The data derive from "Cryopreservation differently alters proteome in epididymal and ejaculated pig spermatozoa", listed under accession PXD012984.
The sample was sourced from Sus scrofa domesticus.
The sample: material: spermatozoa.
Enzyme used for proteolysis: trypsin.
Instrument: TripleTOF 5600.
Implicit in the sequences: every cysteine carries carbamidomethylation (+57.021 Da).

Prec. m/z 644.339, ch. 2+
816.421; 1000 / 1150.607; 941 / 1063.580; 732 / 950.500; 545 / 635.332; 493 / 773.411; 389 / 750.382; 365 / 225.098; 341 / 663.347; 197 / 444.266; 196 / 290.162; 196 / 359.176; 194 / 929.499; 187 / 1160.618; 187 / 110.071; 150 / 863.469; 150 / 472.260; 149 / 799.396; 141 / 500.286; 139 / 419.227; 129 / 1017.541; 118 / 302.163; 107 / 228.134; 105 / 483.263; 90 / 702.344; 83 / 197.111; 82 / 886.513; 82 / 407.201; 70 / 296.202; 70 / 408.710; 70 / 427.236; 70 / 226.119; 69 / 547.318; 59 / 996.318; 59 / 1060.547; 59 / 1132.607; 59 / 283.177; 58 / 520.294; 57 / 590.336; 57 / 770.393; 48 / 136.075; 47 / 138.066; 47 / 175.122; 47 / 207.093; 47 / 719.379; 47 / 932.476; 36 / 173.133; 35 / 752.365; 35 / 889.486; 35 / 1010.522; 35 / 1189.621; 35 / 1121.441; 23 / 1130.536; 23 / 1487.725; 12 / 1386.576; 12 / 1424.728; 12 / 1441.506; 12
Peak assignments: y_1 +R 175.122, y_4 +PVE 500.286, y_5 +Y 663.347, y_6 +S 750.382, y_7 +I 863.469, y_8 +S 950.500, y_9 +L 1063.580, y_10 +S 1150.607, b_2 +HS 225.098, y_4-NH3 483.263, y_8-H2O 932.476, y_10-H2O 1132.607, b_2-H2O 207.093, b_4-H2O 407.201, b_5-H2O 520.294, b_7-H2O 770.393, p-H2O++ 635.332, imm. H 110.071, imm. Y 136.075
ID: HSLSISYPVER
Est. probability: 0.99
Modified residues: none
Theoretical neutral mass: 1286.6619 Da
Share of listed intensity explained: 52%
Cleavages seen: 8 of 10
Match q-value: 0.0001
Residues whose order the peaks leave open: P8-E10